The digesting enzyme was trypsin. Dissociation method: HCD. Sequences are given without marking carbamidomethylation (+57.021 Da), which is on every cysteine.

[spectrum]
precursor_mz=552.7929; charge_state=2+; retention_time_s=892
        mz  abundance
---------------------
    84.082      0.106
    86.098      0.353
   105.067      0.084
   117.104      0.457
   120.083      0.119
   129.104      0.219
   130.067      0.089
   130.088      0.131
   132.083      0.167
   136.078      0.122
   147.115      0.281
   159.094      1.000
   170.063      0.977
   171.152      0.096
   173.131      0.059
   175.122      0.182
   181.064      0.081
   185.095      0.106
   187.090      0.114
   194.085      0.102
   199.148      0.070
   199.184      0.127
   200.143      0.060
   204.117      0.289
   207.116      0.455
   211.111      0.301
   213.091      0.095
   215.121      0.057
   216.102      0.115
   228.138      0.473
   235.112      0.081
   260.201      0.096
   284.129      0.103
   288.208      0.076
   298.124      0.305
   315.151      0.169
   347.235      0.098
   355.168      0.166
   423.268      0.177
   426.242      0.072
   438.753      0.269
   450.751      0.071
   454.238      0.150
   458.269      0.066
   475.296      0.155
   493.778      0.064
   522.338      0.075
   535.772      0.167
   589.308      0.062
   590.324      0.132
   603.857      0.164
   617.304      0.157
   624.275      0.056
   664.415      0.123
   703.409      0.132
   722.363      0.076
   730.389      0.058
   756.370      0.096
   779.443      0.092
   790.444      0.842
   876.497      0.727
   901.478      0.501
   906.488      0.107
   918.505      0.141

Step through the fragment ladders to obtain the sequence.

The precursor's neutral mass is 1103.571 Da, given m/z 552.7929 and charge 2+.

y series from the C-terminal end, starting value H2O + H+ (19.018):
y1 147.115: +128.097 = K
y2 260.201: +113.086 = L/I
y3 347.235: +87.034 = S
y4 475.296: +128.061 = Q
y5 590.324: +115.028 = D
y6 703.409: +113.085 = L/I
y7 790.444: +87.035 = S
y8 918.505: +128.061 = Q
Remainder from the last y ion to MH+: 186.07 = W

Peptide match WQSLDQSIK; calc. mass 1103.561 Da. The masses do not tell L from I, so that choice is not read from the ladders.

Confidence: 0.99
Assigned peaks: 147.115 y1, 260.201 y2, 347.235 y3, 475.296 y4, 590.324 y5, 703.409 y6, 790.444 y7, 918.505 y8, 315.151 b2, 129.104 y1-H2O, 130.088 y1-NH3, 458.269 y4-NH3, 901.478 y8-NH3, 450.751 y8-H2O(2+), 298.124 b2-NH3, 84.082 imm. K-NH3, 86.098 imm. L/I, 159.094 imm. W